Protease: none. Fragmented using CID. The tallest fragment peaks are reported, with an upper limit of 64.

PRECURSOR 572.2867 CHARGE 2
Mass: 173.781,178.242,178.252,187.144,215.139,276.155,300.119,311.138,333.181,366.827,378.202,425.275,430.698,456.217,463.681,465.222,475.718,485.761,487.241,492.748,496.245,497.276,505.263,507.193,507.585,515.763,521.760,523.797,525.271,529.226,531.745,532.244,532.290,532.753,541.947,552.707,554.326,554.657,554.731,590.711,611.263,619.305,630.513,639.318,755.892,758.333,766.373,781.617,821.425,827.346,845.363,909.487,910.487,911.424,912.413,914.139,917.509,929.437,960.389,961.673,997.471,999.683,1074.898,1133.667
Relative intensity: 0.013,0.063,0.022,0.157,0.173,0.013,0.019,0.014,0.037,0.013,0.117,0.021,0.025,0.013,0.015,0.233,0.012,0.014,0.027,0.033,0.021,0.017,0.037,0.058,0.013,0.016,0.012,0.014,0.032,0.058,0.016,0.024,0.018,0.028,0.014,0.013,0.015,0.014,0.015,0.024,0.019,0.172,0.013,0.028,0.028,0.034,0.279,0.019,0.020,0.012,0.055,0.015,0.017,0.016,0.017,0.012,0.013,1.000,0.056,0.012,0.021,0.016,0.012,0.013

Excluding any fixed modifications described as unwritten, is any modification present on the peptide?
No, none to report.

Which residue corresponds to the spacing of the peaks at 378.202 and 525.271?
The interval measures 147.069 and matches phenylalanine (F), residue mass 147.068.

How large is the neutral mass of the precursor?
Taking the proton mass 1.00728 off the m/z and then multiplying by 2 gives 1142.559 Da.

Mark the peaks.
[(276.155, "y2 +EK"), (505.263, "y4 +TQ"), (619.305, "y5 +N"), (766.373, "y6 +F"), (929.437, "y7 +Y"), (465.222, "y7²⁺"), (521.760, "y8²⁺ +L"), (215.139, "b2 +TL"), (378.202, "b3 +Y"), (525.271, "b4 +F"), (639.318, "b5 +N"), (997.471, "b8 +TQE"), (911.424, "y7-H2O"), (912.413, "y7-NH3"), (456.217, "y7-H2O²⁺"), (187.144, "a2"), (497.276, "a4"), (311.138, "int(YF)")]

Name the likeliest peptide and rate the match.
TLYFNTQEK (near certain)

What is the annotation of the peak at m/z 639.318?
mz=639.318; ion=b5; description=the first 5 residues (TLYFN), charge 1+

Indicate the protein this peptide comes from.
GPI alpha-1,2-mannosyltransferase 3 (PIGB, Q92521), residues 40 to 48.

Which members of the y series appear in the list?
y2, y4, y5, y6, y7 and y8.